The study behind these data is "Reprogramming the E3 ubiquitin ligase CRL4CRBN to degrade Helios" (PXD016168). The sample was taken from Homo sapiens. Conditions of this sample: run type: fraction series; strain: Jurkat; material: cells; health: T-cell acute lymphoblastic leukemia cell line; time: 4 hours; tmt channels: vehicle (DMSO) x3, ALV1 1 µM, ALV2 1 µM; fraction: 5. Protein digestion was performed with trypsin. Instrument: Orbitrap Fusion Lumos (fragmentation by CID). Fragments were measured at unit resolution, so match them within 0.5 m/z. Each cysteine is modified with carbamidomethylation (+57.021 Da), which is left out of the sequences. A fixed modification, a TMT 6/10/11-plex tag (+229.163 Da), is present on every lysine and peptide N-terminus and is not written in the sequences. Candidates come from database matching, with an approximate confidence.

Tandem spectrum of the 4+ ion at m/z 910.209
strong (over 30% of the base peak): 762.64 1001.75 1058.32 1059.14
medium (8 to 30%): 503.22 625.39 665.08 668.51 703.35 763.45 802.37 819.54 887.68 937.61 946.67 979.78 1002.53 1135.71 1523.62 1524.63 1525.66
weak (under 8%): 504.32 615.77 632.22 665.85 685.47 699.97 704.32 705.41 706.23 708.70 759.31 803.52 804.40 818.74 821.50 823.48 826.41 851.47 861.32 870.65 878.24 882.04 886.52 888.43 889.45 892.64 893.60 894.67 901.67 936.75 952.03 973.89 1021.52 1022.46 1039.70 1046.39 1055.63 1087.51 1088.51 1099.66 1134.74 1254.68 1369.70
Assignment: QAVMSAQHFVSTEQVELPGPGQWVVAECPAR
Confidence: 0.99
Calculated monoisotopic mass: 3636.8020 Da
Cleavages seen: 11 of 30
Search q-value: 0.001
From protein: L-fucose kinase (FCSK, Q8N0W3)
Position in protein: 684-714
Species: Homo sapiens
Precursor neutral mass: 3636.807 Da
Order not shown by the fragments: Q1-V10, S11-E13, V15-E16, P18-G19, P20-Q22, W23-V24, C28-R31
Ion assignments: b17^2 = 1058.32, y14^2 = 762.64, b16^2 = 1001.75, b10^2 = 665.08, y14 = 1523.62, y7 = 802.37, b14^2 = 887.68, y6 = 703.35, y4 = 503.22, y9 = 1087.51, b13^2 = 823.48, y7 iso1 = 803.52, y12 = 1369.70, y6 iso1 = 704.32, y9 iso1 = 1088.51, y5 = 632.22, y4 iso1 = 504.32, y11-H2O = 1254.68